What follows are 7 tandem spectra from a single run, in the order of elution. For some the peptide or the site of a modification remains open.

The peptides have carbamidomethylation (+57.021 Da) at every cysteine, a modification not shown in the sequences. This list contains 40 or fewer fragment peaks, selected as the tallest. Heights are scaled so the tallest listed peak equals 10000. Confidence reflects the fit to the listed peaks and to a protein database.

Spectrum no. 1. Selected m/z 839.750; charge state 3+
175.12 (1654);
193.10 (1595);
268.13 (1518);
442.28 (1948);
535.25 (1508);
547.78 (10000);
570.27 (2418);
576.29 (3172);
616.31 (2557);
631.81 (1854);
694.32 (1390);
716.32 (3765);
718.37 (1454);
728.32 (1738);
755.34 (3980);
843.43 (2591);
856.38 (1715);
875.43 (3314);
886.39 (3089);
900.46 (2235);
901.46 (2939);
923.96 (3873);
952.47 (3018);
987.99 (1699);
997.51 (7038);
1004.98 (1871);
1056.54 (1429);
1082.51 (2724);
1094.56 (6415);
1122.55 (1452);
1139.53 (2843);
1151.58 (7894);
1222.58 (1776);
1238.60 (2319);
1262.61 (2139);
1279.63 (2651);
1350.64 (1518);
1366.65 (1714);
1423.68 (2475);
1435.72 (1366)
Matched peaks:
y1 +R 175.12
y11 1082.51
y12 +G 1139.53
y12++ 570.27
b11 997.51
b16 1435.72
b16++ 718.37
b21++ 952.47
Possible identities:
- GETGAPGLKGENGLPGENGAPGPMGPR [60%]

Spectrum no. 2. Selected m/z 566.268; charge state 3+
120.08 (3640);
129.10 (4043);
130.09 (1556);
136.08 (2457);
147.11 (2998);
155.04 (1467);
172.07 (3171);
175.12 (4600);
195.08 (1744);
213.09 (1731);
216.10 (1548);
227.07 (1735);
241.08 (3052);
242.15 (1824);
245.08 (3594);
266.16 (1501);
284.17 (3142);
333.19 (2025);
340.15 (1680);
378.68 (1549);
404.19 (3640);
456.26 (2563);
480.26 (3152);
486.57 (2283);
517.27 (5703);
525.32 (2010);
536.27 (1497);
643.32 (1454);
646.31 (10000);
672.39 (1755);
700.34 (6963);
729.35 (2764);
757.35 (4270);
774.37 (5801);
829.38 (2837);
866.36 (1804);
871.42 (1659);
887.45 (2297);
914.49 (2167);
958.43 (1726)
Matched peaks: nothing assigned
Possible identities: unidentified

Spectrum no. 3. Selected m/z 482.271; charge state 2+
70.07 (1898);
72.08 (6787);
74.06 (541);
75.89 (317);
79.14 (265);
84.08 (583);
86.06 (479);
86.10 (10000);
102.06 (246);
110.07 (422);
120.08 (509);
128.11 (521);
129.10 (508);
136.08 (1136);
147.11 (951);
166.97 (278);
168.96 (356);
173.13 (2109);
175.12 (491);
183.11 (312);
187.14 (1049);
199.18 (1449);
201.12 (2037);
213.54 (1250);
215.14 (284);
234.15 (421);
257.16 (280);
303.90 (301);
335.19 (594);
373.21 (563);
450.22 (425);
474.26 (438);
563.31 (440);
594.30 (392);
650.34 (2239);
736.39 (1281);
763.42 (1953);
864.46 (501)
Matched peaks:
y1 +K 147.11
y5 563.31
y7 +TV 763.42
y8 +T 864.46
b2 +VT 201.12
y1-H2O 129.10
y7-H2O++ 373.21
b2-H2O 183.11
a2 173.13
internal LT-CO 187.14
internal LT 215.14
imm. V 72.08
imm. T 74.06
imm. K-NH3 84.08
imm. L/I 86.10
Possible identities:
- VTTVSDLTK [65%]

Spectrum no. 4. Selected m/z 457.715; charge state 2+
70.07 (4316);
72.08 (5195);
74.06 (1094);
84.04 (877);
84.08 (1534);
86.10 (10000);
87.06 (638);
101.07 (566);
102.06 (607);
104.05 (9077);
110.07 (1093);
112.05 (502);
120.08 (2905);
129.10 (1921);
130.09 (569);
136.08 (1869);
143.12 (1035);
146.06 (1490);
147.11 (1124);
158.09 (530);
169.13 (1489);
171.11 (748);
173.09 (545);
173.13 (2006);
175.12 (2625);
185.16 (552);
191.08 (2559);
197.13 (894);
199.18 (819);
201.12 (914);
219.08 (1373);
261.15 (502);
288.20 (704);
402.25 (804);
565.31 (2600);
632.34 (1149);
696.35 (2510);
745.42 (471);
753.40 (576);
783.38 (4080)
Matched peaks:
y1 +R 175.12
y2 +L 288.20
y3 +N 402.25
y4 +Y 565.31
y5 +M 696.35
y6 +S 783.38
b2 +MS 219.08
y1-NH3 158.09
a2 191.08
imm. L/I 86.10
imm. N 87.06
imm. M 104.05
imm. Y 136.08
Possible identities:
- MSMYNLR [99%]

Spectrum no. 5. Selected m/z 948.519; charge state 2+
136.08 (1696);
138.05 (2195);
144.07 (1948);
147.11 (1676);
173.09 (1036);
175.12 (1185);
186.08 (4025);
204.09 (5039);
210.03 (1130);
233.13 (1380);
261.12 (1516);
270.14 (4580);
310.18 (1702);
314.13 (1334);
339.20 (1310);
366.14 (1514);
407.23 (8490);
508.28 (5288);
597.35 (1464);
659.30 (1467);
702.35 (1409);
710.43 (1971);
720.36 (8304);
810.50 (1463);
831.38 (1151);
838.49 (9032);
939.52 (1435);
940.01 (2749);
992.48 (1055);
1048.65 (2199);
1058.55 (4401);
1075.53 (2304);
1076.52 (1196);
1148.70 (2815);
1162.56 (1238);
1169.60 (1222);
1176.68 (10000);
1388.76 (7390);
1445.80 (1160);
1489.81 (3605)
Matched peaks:
y1 +K 147.11
y2 +Y 310.18
y3 +P 407.23
y4 +T 508.28
y6 +PD 720.36
y9 +PLQ 1058.55
b5 597.35
b6 +L 710.43
b7 +Q 838.49
b10 +PLQ 1176.68
b12 +PD 1388.76
b13 +T 1489.81
y6-H2O 702.35
y7-NH3 831.38
a7 810.50
a10 1148.70
parent-H2O++ 939.52
parent-NH3++ 940.01
internal PY-CO 233.13
internal PY 261.12
internal PDT 314.13
internal LQP 339.20
imm. Y 136.08
Possible identities:
- RNNVILQPLQPDTPYK [99%]

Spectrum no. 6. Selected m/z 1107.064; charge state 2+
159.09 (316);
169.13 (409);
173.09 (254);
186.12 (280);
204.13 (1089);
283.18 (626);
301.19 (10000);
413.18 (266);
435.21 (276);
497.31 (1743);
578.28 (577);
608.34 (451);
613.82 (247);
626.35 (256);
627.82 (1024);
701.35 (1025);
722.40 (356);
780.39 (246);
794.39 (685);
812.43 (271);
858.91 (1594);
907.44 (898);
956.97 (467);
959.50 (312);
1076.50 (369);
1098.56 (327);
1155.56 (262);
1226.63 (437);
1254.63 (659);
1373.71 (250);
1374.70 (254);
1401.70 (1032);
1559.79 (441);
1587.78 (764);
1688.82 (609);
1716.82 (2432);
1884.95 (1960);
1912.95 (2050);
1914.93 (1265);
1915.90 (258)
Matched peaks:
y2 +GK 204.13
y3 +P 301.19
y5 +PV 497.31
y6 +E 626.35
y7 +W 812.43
y8 +F 959.50
b6 722.40
b10 1155.56
b10++ 578.28
b11 +V 1254.63
b11++ 627.82
b12 +F 1401.70
b12++ 701.35
b13 +W 1587.78
b13++ 794.39
b14 +E 1716.82
b14++ 858.91
b15++ +P 907.44
b16 +V 1912.95
b16++ 956.97
y2-H2O 186.12
y3-H2O 283.18
y6-H2O 608.34
a11 1226.63
a12 1373.71
a13 1559.79
a14 1688.82
a16 1884.95
parent-NH3++ 1098.56
internal WEP 413.18
imm. W 159.09
Possible identities:
- LRDVTHSTMNVFWEPVPGK [99%]

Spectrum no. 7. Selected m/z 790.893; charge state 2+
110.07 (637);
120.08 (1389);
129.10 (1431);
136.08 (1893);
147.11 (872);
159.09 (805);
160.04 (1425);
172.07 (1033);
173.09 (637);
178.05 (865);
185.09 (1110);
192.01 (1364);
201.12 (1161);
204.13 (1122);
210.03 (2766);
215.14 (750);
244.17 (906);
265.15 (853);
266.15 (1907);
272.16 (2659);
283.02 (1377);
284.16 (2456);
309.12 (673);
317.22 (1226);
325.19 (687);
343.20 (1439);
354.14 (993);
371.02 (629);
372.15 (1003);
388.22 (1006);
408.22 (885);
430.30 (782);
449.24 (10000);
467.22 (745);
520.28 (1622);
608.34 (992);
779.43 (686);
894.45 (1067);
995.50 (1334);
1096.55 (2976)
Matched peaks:
y1 +K 147.11
y2 +G 204.13
y3 +L 317.22
y4 +I 430.30
y7 +GYE 779.43
y8 +D 894.45
y9 +T 995.50
y10 +T 1096.55
b4 372.15
y1-H2O 129.10
b4-H2O 354.14
b5-H2O 467.22
a2 173.09
imm. Y 136.08
Possible identities:
- EAGNITTDGYEILGK [99%]

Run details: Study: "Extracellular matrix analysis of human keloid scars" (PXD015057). This sample is of Homo sapiens origin. The sample: material: dermis (de-epithelialized skin); extract: 0.5 M sodium chloride (loosely bound ECM fraction). Proteolytic enzyme: trypsin. The measurements were made on Q Exactive.